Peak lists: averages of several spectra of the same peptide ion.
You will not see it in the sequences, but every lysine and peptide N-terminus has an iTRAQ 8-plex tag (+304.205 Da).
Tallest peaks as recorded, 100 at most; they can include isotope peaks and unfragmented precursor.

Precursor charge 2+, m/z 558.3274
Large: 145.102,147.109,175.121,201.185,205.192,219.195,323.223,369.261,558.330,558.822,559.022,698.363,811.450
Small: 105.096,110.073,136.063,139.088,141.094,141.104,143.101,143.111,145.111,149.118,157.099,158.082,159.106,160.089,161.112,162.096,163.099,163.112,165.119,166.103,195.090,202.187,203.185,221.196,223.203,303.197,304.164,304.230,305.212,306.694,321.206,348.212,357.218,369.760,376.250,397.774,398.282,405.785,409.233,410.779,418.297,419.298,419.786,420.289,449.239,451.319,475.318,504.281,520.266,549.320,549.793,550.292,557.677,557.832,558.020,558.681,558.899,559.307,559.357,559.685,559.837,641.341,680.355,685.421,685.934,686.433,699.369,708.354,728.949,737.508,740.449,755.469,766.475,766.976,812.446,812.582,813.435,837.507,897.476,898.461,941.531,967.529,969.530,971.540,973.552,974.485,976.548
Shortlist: {"IGHTVER": "99%"}
Modified residues: only the fixed ones
Chemical formula: C41[13C]7H82N15[15N]O14
Calculated mass: 1114.6402 Da
Matched intensity: 26%
Source protein: Large ribosomal subunit protein uL30 (rpmD, P0AG51)
Protein's organism: Escherichia coli
Residues the ladder does not order: none
What each peak is: 175.121 -> y1, 304.164 -> y2, 504.281 -> y4, 641.341 -> y5, 698.363 -> y6, 418.297 -> b1, 475.318 -> b2, 357.218 -> b4^2+, 941.531 -> b6, 680.355 -> y6-H2O, 348.212 -> b4-H2O^2+, 549.320 -> prec-H2O^2+, 558.330 -> prec^2+, 110.073 -> imm H, 305.212 -> tag ion, 419.298 -> b1 M+1, 558.822 -> prec^2+ M+1, 699.369 -> y6 M+1

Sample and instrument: The sample was sourced from Escherichia coli. Ion dissociation was performed by HCD.